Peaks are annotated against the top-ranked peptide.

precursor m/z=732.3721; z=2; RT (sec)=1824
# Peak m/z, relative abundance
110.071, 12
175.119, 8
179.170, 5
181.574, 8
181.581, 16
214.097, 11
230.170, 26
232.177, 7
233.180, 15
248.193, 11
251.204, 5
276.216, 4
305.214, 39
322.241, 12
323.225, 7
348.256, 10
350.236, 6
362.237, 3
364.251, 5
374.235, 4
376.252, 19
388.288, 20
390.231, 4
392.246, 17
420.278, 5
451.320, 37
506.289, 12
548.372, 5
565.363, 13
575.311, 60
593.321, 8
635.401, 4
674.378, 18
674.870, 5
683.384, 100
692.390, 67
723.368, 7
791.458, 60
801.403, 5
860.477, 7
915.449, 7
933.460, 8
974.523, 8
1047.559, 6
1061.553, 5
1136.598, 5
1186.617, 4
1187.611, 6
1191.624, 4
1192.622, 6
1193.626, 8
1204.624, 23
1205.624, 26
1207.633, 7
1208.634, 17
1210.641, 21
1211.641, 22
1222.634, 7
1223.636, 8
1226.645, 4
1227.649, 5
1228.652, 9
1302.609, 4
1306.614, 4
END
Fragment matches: y1 +K(tmtpro) (451.32), y2 +N (565.36), y4 +PE (791.46), b1 +(tmtpro)-S (392.25), b2 +N (506.29), y5-H3PO4 (860.48), y6-H3PO4 (974.52), b3-H3PO4 (575.31), b5-H3PO4 (801.40), b6-H3PO4 (915.45), a1 (364.25), prec-H3PO4 2+ (683.38), prec-H2O 2+ (723.37), intact tag (305.21)
Possible identities: {"(tmtpro)-SNS(ph)PENK(tmtpro)": 0.99}
Monoisotopic mass: 1462.7314 Da
From protein: WW domain-containing adapter protein with coiled-coil (Wac, Q924H7)
Position in protein: 62-68
Taxon: Mus musculus
Residues whose order the peaks leave open: P4-E5

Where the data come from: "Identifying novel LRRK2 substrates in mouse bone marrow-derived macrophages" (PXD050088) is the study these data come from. Species sampled: Mus musculus. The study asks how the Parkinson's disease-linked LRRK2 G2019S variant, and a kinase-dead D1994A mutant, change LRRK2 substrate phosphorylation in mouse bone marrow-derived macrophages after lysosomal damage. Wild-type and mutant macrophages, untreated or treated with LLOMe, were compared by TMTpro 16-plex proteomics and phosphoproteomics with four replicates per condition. The sample: material: bone marrow-derived macrophages. Proteins were subjected to digestion with trypsin. Spectra were recorded on Orbitrap Eclipse using HCD fragmentation.